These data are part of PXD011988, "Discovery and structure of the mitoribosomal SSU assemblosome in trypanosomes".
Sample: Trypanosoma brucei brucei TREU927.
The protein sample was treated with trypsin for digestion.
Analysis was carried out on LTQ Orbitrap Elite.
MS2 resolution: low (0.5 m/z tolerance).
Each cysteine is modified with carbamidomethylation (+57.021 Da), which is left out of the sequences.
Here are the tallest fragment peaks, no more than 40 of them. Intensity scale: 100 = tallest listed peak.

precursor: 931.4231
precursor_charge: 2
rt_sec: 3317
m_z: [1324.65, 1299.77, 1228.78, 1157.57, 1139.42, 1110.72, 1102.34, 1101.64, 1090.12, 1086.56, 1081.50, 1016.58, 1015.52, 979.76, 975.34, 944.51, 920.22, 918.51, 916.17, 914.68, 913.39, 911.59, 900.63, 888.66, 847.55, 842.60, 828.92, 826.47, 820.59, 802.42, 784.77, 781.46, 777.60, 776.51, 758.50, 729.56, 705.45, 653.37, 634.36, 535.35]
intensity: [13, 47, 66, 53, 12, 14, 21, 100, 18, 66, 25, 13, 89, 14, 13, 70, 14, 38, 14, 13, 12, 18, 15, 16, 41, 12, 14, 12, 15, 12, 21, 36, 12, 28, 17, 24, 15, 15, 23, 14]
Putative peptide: GYVGWAAAAAYQDDFEK
Match probability: 0.99
Mods: none; Chemical formula: C86H116N20O27; Bonds covered: 9 of 16; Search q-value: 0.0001; Taxon: Trypanosoma brucei; Measured neutral mass: 1860.832 Da
Fragment annotation:
1015.52,y8
944.51,y7
1228.78,y11
1086.56,y9
1157.57,y10
1299.77,y12
847.55,b9
918.51,b10
781.46,y6
776.51,b8
1081.50,b11
634.36,b6
758.50,b8-H2O
653.37,y5
705.45,b7
535.35,a5
1016.58,y8 iso1
1324.65,b13
777.60,b8 iso1